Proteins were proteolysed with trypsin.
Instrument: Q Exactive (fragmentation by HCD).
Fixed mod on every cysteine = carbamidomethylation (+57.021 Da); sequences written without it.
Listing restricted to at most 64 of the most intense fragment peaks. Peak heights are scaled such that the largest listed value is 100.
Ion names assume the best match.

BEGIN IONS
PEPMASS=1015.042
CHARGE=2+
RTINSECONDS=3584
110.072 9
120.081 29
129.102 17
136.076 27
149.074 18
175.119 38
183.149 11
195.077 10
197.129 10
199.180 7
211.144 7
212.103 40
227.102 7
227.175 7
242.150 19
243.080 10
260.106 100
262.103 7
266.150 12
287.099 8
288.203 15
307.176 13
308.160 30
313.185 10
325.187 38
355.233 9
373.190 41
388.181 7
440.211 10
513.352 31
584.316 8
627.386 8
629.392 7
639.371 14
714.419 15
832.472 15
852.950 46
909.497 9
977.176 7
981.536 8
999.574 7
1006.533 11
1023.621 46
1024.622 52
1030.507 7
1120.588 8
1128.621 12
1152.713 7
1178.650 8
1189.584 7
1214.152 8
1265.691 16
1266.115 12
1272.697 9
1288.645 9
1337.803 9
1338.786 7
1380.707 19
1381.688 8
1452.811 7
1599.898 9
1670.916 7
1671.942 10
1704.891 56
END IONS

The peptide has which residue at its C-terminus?
R, that is, arginine.

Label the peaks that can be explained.
y1 +R: 175.119
y5: 629.392
y8 +LQE: 999.574
y9 +E: 1128.621
y10 +H: 1265.691
y11 +D: 1380.707
y14 +PNI: 1704.891
y14(2+): 852.950
y15(2+) +L: 909.497
b2 +NP: 212.103
b3 +L: 325.187
b9: 1030.507
b2-NH3: 195.077
b3-H2O: 307.176
b3-NH3: 308.160
prec-NH3(2+): 1006.533
int. PNID: 440.211
H immonium: 110.072

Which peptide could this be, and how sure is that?
* NPLPNIDHELQELLIDR: near certain, 99%

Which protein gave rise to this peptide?
RNA-binding protein NOB1 (NOB1, Q9ULX3), residues 162 to 178.

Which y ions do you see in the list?
y1, y5, y8, y9, y10, y11, y14 and y15.

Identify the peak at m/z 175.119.
The peak at m/z 175.119 belongs to y1, i.e. the last residue (R), charge 1+.

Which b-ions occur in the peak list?
b2, b3 and b9.